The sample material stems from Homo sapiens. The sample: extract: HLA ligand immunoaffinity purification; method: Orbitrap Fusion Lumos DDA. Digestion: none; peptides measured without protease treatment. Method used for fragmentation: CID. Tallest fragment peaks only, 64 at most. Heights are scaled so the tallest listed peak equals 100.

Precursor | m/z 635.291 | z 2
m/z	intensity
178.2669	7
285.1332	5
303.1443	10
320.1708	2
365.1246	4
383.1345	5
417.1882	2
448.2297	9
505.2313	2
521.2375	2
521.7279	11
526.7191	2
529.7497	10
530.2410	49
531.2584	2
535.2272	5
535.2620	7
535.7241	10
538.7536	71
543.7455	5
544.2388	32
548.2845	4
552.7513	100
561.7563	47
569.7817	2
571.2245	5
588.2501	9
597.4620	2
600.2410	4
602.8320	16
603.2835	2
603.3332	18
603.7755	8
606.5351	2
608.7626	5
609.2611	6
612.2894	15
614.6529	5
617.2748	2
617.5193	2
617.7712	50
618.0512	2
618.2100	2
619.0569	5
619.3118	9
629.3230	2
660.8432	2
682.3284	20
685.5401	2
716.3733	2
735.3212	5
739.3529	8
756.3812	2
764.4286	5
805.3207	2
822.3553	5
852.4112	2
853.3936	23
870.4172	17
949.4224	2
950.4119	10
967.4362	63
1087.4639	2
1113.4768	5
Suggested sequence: RYQSFGNNHF, 99%
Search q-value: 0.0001 | Neutral mass: 1268.567 Da | Residues whose order the peaks leave open: none
Identified fragments: y2 (303.1443), y3 (417.1882), y5 (588.2501), y6 (735.3212), y7 (822.3553), y8 (950.4119), y9 (1113.4768), b2 (320.1708), b3 (448.2297), b4 (535.2620), b5 (682.3284), b6 (739.3529), b7 (853.3936), b8 (967.4362), b9^2+ (552.7513), y2-H2O (285.1332), y5-NH3 (571.2245), y7-NH3 (805.3207), b8-H2O (949.4224), b9-NH3 (1087.4639), b9-H2O^2+ (543.7455), b9-NH3^2+ (544.2388)